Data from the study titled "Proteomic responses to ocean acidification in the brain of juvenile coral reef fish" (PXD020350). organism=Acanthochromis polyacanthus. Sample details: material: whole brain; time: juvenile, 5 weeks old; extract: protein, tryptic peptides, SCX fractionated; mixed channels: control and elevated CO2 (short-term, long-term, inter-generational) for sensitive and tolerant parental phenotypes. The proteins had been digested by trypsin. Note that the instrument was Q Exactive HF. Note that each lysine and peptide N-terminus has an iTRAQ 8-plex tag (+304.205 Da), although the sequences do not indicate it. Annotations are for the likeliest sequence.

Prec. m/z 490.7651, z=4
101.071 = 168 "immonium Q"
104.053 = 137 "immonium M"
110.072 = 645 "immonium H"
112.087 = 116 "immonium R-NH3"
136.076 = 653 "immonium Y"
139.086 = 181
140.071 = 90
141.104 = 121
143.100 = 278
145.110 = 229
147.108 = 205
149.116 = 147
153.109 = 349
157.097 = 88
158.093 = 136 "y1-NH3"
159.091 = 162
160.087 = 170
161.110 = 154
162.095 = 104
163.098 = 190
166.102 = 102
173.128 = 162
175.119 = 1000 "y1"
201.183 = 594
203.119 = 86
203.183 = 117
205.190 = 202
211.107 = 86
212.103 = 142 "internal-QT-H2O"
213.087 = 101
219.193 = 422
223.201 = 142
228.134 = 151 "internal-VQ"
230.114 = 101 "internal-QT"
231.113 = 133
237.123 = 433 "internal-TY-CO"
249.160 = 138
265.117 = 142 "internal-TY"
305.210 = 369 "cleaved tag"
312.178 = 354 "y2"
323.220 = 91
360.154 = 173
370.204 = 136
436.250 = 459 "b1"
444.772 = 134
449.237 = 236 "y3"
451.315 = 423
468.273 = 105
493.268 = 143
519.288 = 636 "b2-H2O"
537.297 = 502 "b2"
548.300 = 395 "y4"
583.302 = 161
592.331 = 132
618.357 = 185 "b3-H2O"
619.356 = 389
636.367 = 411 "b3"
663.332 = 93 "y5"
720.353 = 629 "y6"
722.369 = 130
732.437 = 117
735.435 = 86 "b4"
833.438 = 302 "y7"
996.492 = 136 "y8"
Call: MTVVQTYIGDVHHR
Certainty: almost certain
Other candidates: none
Mods: only the fixed ones
Chemical formula: C79[13C]7H138N25[15N]O24S
Matched intensity: 56%
Bond coverage: 12 of 13
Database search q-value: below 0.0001
From protein: Calcium-transporting ATPase (A0A3Q1EGS4)
Order not shown by the fragments: Q5-T6